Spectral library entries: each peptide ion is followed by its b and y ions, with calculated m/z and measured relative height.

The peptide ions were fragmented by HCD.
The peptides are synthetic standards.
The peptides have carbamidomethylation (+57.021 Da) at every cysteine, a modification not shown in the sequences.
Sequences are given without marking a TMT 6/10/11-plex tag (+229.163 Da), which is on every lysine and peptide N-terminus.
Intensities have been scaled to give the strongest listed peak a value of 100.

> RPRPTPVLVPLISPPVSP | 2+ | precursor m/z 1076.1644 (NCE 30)
203.10	3	y2
386.27	16	b1
399.22	9	y4
496.28	100	y5
583.31	8	y6
623.40	4	b9²⁺
639.43	6	b3
728.47	9	b11²⁺
785.01	18	b12²⁺
828.53	24	b13²⁺
877.06	7	b14²⁺
906.53	9	y9
925.58	5	b15²⁺
975.12	36	b16²⁺
1018.63	47	b17²⁺
1245.80	8	b9
1569.02	7	b12
1656.05	3	b13

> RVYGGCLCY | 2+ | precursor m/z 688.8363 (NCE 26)
182.08	7	y1
342.11	47	y2
381.73	4	b5²⁺
386.27	8	b1
455.20	3	y3
461.74	24	b6²⁺
485.34	4	b2
518.28	30	b7²⁺
598.30	100	b8²⁺
648.40	6	b3
705.42	3	b4
762.45	7	b5
892.33	3	y7
922.48	15	b6
1035.56	33	b7
1195.59	6	b8

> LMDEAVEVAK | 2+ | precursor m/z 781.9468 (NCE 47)
343.25	82	b1
376.28	44	y1
447.31	35	y2
474.29	24	b2
546.38	13	y3
589.32	100	b3
675.42	10	y4
718.36	62	b4
774.49	3	y5
789.40	42	b5
845.53	3	y6
888.47	15	b6
974.57	1	y7
1017.51	12	b7

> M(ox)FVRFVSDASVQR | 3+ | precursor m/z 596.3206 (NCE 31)
175.12	55	y1
303.18	3	y2
377.21	6	b1
390.23	15	b4²⁺
402.25	3	y3
489.28	9	y4
524.27	6	b2
560.32	100	y5
614.32	64	b8²⁺
623.34	6	b3
632.34	6	y11²⁺
649.84	9	b9²⁺
675.34	15	y6
693.36	27	b10²⁺
705.88	18	y12²⁺
742.89	18	b11²⁺
762.37	48	y7
806.92	18	b12²⁺
861.44	12	y8
1008.51	21	y9

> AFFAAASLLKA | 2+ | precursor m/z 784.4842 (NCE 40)
301.21	100	b1
447.31	41	y2
448.28	89	b2
560.40	33	y3
595.34	58	b3
666.38	68	b4
737.42	55	b5
760.51	28	y5
808.46	39	b6
895.49	47	b7
902.59	19	y7
973.62	25	y8

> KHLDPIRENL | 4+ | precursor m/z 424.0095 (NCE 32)
132.10	4	y1
242.17	11	b2³⁺
279.86	2	b3³⁺
294.22	15	b1²⁺
318.20	94	b4³⁺
362.75	100	b2²⁺
371.22	8	y6²⁺
419.29	10	b3²⁺
440.28	2	b7³⁺
476.80	62	b4²⁺
483.30	6	b8³⁺
521.31	26	b9³⁺
525.33	3	b5²⁺
531.29	12	y4
581.87	2	b6²⁺
587.43	3	b1
644.37	6	y5
741.43	39	y6
856.45	2	y7

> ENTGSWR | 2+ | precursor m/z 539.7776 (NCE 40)
175.12	100	y1
359.21	24	b1
361.20	10	y2
448.23	2	y3
473.26	18	b2
505.25	12	y4
574.30	15	b3
606.30	10	y5
631.32	44	b4
718.36	77	b5
720.34	28	y6
904.44	18	b6

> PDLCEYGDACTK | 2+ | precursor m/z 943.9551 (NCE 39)
376.28	29	y1
442.25	100	b2
477.32	18	y2
555.33	17	b3
637.35	14	y3
708.39	40	y4
715.36	14	b4
723.33	1	y10²⁺
823.42	5	y5
844.41	22	b5
880.44	13	y6
1007.47	6	b6
1043.50	9	y7
1064.49	3	b7
1172.55	4	y8
1179.52	20	b8
1250.56	3	b9
1332.58	4	y9
1410.59	1	b10
1445.66	4	y10

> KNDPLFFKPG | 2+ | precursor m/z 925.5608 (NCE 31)
173.09	1	y2
513.82	1	b5²⁺
530.35	10	y3
587.36	2	b6²⁺
587.43	6	b1
660.89	2	b7²⁺
677.42	7	y4
701.47	3	b2
816.50	69	b3
824.49	5	y5
839.52	100	b8²⁺
888.04	1	b9²⁺
1026.63	4	b5
1034.62	35	y7
1149.65	1	y8
1173.70	5	b6
1263.69	2	y9
1320.77	4	b7

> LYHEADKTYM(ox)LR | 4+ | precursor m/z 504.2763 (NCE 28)
175.12	15	y1
288.20	3	y2
322.19	95	b3²⁺
343.25	15	b1
386.71	80	b4²⁺
422.23	24	b5²⁺
435.24	5	y3
439.25	14	b7³⁺
472.93	13	b8³⁺
479.75	15	b6²⁺
506.32	95	b2
527.29	12	b9³⁺
528.81	19	y6²⁺
557.95	3	y11³⁺
576.30	12	b10³⁺
586.32	33	y7²⁺
614.00	3	b11³⁺
621.84	100	y8²⁺
643.38	19	b3
686.36	66	y9²⁺
699.35	4	y5